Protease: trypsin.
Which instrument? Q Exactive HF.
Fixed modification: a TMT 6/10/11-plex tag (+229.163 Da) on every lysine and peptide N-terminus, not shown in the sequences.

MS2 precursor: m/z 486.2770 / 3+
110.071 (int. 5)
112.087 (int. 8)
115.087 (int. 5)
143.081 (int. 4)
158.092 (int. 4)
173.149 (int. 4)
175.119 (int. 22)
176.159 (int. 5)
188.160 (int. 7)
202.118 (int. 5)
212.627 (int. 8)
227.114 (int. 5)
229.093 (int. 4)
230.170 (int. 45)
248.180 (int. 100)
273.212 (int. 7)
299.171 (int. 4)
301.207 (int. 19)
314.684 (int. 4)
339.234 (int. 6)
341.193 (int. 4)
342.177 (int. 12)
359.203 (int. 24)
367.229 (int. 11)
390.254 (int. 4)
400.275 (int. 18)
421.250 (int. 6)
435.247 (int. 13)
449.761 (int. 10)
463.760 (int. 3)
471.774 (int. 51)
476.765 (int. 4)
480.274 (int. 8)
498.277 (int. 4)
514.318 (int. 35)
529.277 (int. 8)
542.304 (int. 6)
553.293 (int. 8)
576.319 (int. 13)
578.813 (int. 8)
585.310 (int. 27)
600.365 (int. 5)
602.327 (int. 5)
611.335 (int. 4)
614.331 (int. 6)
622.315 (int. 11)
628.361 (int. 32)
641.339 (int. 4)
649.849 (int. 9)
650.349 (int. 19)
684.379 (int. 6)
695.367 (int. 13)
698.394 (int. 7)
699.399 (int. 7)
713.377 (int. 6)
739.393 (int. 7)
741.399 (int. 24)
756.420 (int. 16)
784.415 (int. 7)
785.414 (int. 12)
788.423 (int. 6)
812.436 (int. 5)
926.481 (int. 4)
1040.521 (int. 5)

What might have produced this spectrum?
AVNNAGVSRPSR
Confidence: very strong

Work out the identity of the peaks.
| m/z | ion |
|---|---|
| 230.170 | cleaved tag |
| 514.318 | b3 |
| 628.361 | b4 |
| 585.310 | y5-NH3 |
| 359.203 | y3 |
| 741.399 | y7-NH3 |
| 175.119 | y1 |
| 301.207 | b1 |
| 400.275 | b2 |
| 756.420 | b6 |
| 342.177 | y3-NH3 |
| 480.274 | p-H2O+++ |
| 578.813 | y11++ |
| 529.277 | y10++ |
| 112.087 | R-NH3 immonium |
| 739.393 | b6-NH3 |
| 273.212 | a1 |
| 699.399 | b5 |
| 684.379 | y6-NH3 |
| 600.365 | a4 |
| 812.436 | y8-NH3 |
| 1040.521 | y10-NH3 |
| 229.093 | int(NN) |
| 498.277 | y4-NH3 |
| 158.092 | y1-NH3 |
| 926.481 | y9-NH3 |
| 341.193 | y3-H2O |
| 611.335 | b4-NH3 |

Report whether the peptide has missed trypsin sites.
None present.

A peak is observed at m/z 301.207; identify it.
It is b1 at m/z 301.207: the first residue (A), charge 1+.

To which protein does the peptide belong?
Myomesin 2 (MYOM2, F7AS17), residues 459 to 470.

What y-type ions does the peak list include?
y1, y3, y10 and y11.